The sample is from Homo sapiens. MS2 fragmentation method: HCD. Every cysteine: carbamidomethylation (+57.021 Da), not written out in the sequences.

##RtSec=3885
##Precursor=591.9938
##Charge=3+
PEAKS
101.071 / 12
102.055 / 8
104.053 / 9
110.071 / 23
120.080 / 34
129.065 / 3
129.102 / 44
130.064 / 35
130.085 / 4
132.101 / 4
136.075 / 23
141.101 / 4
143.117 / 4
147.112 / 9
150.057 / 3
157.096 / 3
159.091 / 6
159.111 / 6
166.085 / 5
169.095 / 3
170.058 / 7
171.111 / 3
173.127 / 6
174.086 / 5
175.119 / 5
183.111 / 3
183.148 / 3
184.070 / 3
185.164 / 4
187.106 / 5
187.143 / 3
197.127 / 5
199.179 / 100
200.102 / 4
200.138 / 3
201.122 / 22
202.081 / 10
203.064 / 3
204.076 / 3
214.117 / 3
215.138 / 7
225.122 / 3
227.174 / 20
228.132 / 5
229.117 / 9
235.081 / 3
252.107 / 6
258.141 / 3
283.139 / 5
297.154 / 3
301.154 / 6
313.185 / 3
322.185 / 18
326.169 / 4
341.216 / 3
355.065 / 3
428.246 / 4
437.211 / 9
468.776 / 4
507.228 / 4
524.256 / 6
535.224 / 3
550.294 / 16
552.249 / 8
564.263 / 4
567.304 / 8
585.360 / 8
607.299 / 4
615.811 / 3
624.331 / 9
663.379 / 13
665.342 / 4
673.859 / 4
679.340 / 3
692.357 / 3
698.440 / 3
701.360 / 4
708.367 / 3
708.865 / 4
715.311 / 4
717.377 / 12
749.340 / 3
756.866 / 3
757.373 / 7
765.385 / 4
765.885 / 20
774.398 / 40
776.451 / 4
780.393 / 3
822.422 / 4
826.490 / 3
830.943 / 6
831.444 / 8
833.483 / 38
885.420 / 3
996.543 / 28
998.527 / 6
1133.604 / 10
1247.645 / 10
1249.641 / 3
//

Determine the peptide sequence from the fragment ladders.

For the precursor at m/z 591.9938 in charge state 3+, the neutral mass is 1772.960 Da.

y series, C-terminal end first, starting from the mass of water plus a proton (19.018):
y1 166.085: +147.067 = F
y2 322.185: +156.100 = R
y3 437.211: +115.026 = D
y4 550.294: +113.083 = L/I
y5 663.379: +113.085 = L/I
y7 833.483: +170.104 = a gap (could be A + V, or G + L/I, in either order)
y8 996.543: +163.060 = Y
y9 1133.604: +137.061 = H
y10 1247.645: +114.041 = N
What remains between the final y ion and the whole peptide (MH+)? 526.32 = a gap, not read here

Start at 1.007 (a proton) and follow the b series from the N-terminus:
b2 227.174: +226.167 = maybe L/I + L/I
b3 341.216: +114.042 = N
b4 428.246: +87.030 = S

Across the two ladders, b 428.246 to the complement of y 1247.645: 99.08 = V

Partial sequence: <gap 226.167>NSVNHY<gap 170.104>LLDRF. L is written for L/I.

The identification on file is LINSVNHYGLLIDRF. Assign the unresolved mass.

The gap of 226.167 is LI, calculated 226.168.
The gap of 170.104 is GL, calculated 170.106.
Whole peptide: calculated 1772.957 Da, measured 1772.960.

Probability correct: 0.99
Interpreted peaks: [(166.09, "y1"), (322.19, "y2"), (437.21, "y3"), (550.29, "y4"), (663.38, "y5"), (833.48, "y7"), (996.54, "y8"), (1133.60, "y9"), (567.30, "y9^2"), (1247.65, "y10"), (624.33, "y10^2"), (673.86, "y11^2"), (717.38, "y12^2"), (774.40, "y13^2"), (830.94, "y14^2"), (227.17, "b2"), (341.22, "b3"), (428.25, "b4"), (615.81, "y10-17^2"), (665.34, "y11-17^2"), (708.37, "y12-18^2"), (708.87, "y12-17^2"), (765.39, "y13-18^2"), (765.89, "y13-17^2"), (822.42, "y14-17^2"), (199.18, "a2"), (143.12, "internal GL-28"), (159.11, "internal SV-28"), (169.10, "internal SV-18"), (171.11, "internal GL"), (174.09, "internal NS-28"), (184.07, "internal NS-18"), (187.11, "internal SV"), (200.14, "internal IN-28"), (201.12, "internal ID-28"), (202.08, "internal NS"), (214.12, "internal VN"), (228.13, "internal IN"), (229.12, "internal ID"), (252.11, "internal NH"), (110.07, "imm. H"), (120.08, "imm. F"), (136.08, "imm. Y"), (831.44, "y14^2 iso1")]